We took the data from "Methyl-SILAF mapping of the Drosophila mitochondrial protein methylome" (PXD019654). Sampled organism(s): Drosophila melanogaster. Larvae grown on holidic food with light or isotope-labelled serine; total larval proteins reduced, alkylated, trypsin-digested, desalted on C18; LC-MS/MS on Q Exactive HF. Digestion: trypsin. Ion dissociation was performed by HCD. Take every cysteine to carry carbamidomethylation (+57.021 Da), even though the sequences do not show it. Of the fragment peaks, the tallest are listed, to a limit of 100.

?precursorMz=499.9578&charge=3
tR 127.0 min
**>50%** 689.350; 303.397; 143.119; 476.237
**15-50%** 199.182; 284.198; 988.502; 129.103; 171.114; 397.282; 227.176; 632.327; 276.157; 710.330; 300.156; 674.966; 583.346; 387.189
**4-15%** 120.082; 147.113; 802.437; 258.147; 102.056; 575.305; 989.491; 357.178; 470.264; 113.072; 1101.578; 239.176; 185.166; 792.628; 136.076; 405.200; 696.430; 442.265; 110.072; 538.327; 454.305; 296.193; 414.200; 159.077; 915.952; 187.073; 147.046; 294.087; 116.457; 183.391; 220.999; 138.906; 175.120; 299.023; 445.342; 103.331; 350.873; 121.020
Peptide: GIILIGEIGGVAEEK (firm)
PTMs: none; Molecular formula: C67H116N16O22; Calculated monoisotopic mass: 1496.8450 Da; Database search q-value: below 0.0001; Protein: Succinate--CoA ligase [ADP/GDP-forming] subunit alpha, mitochondrial (Scsalpha1, Q94522); Taxon: Drosophila melanogaster; Measured neutral mass: 1496.852 Da; Residues the ladder does not order: G1-I2, G6-E7
Peak labels:
| m/z | ion |
|---|---|
| 689.350 | y7 |
| 143.119 | a2 |
| 476.237 | y4 |
| 199.182 | int. II-CO |
| 284.198 | b3 |
| 988.502 | y10 |
| 129.103 | y1-H2O |
| 171.114 | b2 |
| 397.282 | b4 |
| 227.176 | int. II |
| 632.327 | y6 |
| 276.157 | y2 |
| 300.156 | int. IGE |
| 387.189 | y3-H2O |
| 147.113 | y1 |
| 802.437 | y8 |
| 258.147 | y2-H2O |
| 102.056 | Imm-E |
| 575.305 | y5 |
| 357.178 | int. GEIG |
| 1101.578 | y11 |
| 405.200 | y3 |
| 696.430 | b7 |
| 159.077 | int. GE-CO |
| 187.073 | int. GE |